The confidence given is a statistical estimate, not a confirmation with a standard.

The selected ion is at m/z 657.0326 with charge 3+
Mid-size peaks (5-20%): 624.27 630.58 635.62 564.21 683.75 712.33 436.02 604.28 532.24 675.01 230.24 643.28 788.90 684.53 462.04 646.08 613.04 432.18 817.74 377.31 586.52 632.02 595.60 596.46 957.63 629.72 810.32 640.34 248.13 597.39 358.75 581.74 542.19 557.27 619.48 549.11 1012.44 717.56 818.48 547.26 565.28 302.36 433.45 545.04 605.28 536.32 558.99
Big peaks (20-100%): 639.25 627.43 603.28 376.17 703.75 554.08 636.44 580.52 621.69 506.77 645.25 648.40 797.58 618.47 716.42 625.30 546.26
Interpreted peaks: 376.17 = y1 +K[TMT6plex], 546.26 = y2 +K[Acetyl], 603.28 = y3 +G, 302.36 = y3^2, 716.42 = y4 +L, 358.75 = y4^2, 432.18 = y5^2 +M[Oxidation], 554.08 = b8^2, 627.43 = b9^2 +M[Oxidation], 683.75 = b10^2 +L, 712.33 = b11^2 +G, 797.58 = b12^2 +K[Acetyl], 377.31 = y1 13C, 547.26 = y2 13C, 604.28 = y3 13C, 717.56 = y4 13C
Putative peptide: [TMT6plex]-LFQSDTNAM[Oxidation]LGK[Acetyl]K[TMT6plex] (near certain, 99%)
Mods: a TMT 6/10/11-plex tag on the N-terminus, oxidation on M9, acetylation on K12 and a TMT 6/10/11-plex tag on K13 | Molecular formula: C81[13C]8H147N19[15N]2O26S | Calculated monoisotopic mass: 1968.0756 Da | Error: +0.2 ppm | Share of listed intensity explained: 33% | Backbone bonds with an ion: 5 of 12 | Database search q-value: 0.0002 | Protein match: YEATS domain-containing protein 4 (YEATS4, O95619) | Organism: Homo sapiens

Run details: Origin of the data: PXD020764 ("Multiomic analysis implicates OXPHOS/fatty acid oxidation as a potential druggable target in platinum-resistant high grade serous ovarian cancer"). The sample was sourced from Homo sapiens. Conditions of this sample: material: cells; health: high grade serous ovarian cancer; extract: acetyl-lysine peptide enrichment (acetylome); multiplexed conditions: cell line pairs (platinum-sensitive and resistant), carboplatin 8 h, 24 h or vehicle, plus bridge channel. Enzymatic digestion was performed using trypsin. Peptides were fragmented with CID and the spectra were recorded on Orbitrap Fusion. The fragment scans are low resolution (about ±0.5 m/z).